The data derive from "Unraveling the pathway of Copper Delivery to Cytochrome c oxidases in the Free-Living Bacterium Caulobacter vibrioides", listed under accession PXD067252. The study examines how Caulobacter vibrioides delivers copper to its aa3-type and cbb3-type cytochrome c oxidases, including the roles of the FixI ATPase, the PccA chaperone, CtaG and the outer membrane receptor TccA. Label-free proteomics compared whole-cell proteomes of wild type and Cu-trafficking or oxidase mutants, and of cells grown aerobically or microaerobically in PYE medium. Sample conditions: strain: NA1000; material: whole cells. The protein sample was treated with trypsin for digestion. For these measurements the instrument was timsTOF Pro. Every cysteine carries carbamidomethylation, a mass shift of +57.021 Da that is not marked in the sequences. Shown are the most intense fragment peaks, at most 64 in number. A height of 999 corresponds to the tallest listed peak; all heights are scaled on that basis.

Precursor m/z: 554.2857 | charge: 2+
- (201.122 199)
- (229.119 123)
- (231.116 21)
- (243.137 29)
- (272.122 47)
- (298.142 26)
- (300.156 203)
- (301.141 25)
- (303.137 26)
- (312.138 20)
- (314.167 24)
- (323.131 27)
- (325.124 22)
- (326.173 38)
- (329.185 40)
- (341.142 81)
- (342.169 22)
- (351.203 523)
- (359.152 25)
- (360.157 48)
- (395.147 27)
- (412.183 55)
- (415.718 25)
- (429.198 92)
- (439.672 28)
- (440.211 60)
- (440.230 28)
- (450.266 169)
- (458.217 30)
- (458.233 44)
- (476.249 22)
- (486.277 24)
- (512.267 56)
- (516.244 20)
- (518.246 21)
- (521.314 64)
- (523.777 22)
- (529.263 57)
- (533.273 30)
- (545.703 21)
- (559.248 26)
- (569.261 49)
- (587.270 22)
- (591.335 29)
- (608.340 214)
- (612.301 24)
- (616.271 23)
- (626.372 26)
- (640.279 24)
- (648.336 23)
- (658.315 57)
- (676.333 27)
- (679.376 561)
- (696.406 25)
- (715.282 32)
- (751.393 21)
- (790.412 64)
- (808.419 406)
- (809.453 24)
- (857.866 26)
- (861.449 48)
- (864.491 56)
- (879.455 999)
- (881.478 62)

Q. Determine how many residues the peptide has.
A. Length: 11 residues.

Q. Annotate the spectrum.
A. y3 +FGK (351.203), y4 +V (450.266), y5 +A (521.314), y6 +S (608.340), y7 +A (679.376), y8 +E (808.419), y9 +A (879.455), y9^2 (440.230), b2 +DI (229.119), b3 +A (300.156), b4 +E (429.198), b6 +AS (587.270), y8-H2O (790.412), y9-H2O (861.449), b6-H2O (569.261), a2 (201.122), internal-AEA (272.122), internal-ASAV (329.185)

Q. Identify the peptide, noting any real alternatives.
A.
  DIAEASAVFGK (99%)

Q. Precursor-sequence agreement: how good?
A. The deviation from the calculated m/z of 554.2877 is -3.6 ppm.

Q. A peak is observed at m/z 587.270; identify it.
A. What appears at m/z 587.270 is b6, namely the first 6 residues (DIAEAS), charge 1+.

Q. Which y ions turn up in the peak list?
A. y3, y4, y5, y6, y7, y8 and y9.